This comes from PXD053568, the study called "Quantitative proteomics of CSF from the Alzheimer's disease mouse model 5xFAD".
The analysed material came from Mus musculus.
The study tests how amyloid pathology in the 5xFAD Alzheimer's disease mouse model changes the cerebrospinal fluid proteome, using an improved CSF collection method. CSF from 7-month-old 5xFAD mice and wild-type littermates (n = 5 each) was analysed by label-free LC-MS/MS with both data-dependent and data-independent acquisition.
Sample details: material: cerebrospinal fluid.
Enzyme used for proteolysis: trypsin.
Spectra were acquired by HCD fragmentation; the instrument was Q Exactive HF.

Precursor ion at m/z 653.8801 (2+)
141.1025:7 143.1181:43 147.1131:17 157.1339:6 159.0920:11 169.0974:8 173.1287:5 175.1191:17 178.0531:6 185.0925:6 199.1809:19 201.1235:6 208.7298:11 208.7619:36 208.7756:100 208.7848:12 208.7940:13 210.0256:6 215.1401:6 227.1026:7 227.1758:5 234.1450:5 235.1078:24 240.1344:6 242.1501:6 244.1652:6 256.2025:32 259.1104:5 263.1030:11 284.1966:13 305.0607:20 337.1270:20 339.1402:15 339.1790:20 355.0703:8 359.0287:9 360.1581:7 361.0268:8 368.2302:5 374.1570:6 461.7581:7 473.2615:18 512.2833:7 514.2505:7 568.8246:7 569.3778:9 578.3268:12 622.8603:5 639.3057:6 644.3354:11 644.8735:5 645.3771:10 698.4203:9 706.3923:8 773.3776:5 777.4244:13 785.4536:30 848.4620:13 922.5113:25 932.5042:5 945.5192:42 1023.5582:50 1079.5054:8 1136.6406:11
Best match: (+57.02)-ILTHSELAPLR, 0.80
Precursor neutral mass: 1305.746 Da
Peak identities: y1 = 175.12 | y5 = 569.38 | y6 = 698.42 | y7 = 785.45 | y9 = 1023.56 | y9^2 = 512.28 | y10 = 1136.64 | y10^2 = 568.82 | b2 = 284.20 | b8^2 = 461.76 | y3-NH3 = 368.23 | a1 = 143.12 | a2 = 256.20 | parent-H2O^2 = 644.87